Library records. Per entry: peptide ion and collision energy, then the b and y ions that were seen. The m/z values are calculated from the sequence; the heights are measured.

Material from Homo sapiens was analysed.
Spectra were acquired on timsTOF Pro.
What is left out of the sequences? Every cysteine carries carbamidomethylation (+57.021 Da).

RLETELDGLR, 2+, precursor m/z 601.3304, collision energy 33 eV
#1 345.224/100% (y3)
#2 460.251/30% (y4)
#3 500.283/33% (b4)
#4 573.336/42% (y5)
#5 629.325/51% (b5)
#6 702.378/44% (y6)
#7 803.426/36% (y7)
#8 857.436/30% (b7)
#9 914.458/44% (b8)
#10 932.468/23% (y8)
#11 1027.542/50% (b9)
#12 1045.552/37% (y9)

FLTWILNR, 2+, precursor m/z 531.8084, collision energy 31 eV
#1 261.160/30% (b2)
#2 362.207/66% (b3)
#3 402.246/47% (y3)
#4 515.330/54% (y4)
#5 701.409/85% (y5)
#6 802.457/100% (y6)
#7 915.541/27% (y7)

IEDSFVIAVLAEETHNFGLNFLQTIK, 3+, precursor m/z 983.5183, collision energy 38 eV
#1 243.134/60% (b2)
#2 592.261/85% (b5)
#3 691.330/45% (b6)
#4 804.414/58% (b7)
#5 875.451/43% (b8)
#6 931.476/100% (y16^2+)
#7 974.519/20% (b9)
#8 988.018/18% (y17^2+)
#9 1037.552/53% (y18^2+)
#10 1073.071/78% (y19^2+)
#11 1129.613/50% (y20^2+)
#12 1179.147/69% (y21^2+)
#13 1252.681/30% (y22^2+)

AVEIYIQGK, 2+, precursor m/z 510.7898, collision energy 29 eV
#1 332.193/59% (y3)
#2 445.277/55% (y4)
#3 576.303/63% (b5)
#4 608.340/45% (y5)
#5 721.424/62% (y6)
#6 817.445/36% (b7)
#7 850.467/100% (y7)

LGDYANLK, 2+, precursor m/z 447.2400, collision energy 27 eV
#1 374.240/63% (y3)
#2 520.240/66% (b5)
#3 608.340/73% (y5)
#4 634.283/43% (b6)
#5 723.367/56% (y6)
#6 780.389/100% (y7)

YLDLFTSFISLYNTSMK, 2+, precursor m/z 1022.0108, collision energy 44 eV
#1 278.153/100% (y2)
#2 392.182/59% (b3)
#3 505.266/45% (b4)
#4 580.276/32% (y5)
#5 652.334/40% (b5)
#6 743.339/67% (y6)
#7 753.382/6% (b6)
#8 856.423/36% (y7)
#9 943.455/44% (y8)
#10 987.482/26% (b8)
#11 1056.539/44% (y9)
#12 1100.566/30% (b9)
#13 1290.640/36% (y11)
#14 1391.688/31% (y12)
#15 1538.756/6% (y13)

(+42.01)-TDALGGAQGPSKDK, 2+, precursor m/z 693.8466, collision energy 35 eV
#1 443.214/61% (b4)
#2 557.257/33% (b6)
#3 631.341/32% (y6)
#4 759.400/37% (y7)
#5 830.437/100% (y8)
#6 887.458/36% (y9)
#7 944.480/8% (y10)
#8 1057.564/37% (y11)

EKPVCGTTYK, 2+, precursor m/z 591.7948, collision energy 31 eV
#1 569.293/16% (y5)
#2 729.324/18% (y6)
#3 828.392/36% (y7)
#4 873.413/17% (b8)
#5 925.445/100% (y8)

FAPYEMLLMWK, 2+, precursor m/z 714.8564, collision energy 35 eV
#1 464.233/76% (y3)
#2 577.317/100% (y4)
#3 690.401/78% (y5)
#4 821.441/30% (y6)
#5 950.484/58% (y7)
#6 1113.547/97% (y8)
#7 1210.600/12% (y9)

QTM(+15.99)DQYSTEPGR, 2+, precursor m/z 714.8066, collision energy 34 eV
#1 329.193/57% (y3)
#2 458.236/65% (y4)
#3 559.283/77% (y5)
#4 646.315/65% (y6)
#5 809.379/60% (y7)
#6 937.437/100% (y8)
#7 1052.464/86% (y9)
#8 1100.420/45% (b9)